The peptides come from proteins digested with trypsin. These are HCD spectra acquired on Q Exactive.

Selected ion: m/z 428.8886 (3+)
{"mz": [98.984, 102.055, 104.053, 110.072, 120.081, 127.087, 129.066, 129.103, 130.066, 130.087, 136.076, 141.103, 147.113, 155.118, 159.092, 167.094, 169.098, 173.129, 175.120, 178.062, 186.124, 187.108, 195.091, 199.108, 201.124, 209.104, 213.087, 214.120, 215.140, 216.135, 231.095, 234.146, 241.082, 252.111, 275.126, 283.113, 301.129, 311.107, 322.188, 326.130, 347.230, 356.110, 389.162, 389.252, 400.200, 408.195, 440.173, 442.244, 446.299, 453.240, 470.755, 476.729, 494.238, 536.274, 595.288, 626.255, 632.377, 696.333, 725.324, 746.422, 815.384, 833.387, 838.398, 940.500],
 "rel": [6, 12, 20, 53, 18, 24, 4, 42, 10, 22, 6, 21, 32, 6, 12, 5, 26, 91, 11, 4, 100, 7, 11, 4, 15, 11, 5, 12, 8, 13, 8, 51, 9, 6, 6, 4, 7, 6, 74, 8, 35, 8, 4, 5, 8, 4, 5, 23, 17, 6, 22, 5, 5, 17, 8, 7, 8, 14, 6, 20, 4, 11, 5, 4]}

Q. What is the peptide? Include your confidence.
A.
1. NVMGHNWVLSK (confidence 99%)

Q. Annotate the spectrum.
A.
147.113: y1
234.146: y2
347.230: y3
446.299: y4
632.377: y5
746.422: y6
442.244: y7^2
940.500: y8
470.755: y8^2
536.274: y9^2
214.120: b2
129.103: y1-H2O
130.087: y1-NH3
216.135: y2-H2O
215.140: y4-NH3^2
186.124: a2
173.129: int LS-CO
201.124: int LS
252.111: int HN
301.129: int NW
326.130: int MGH
400.200: int NWV
440.173: int MGHN
104.053: immonium M
110.072: immonium H
159.092: immonium W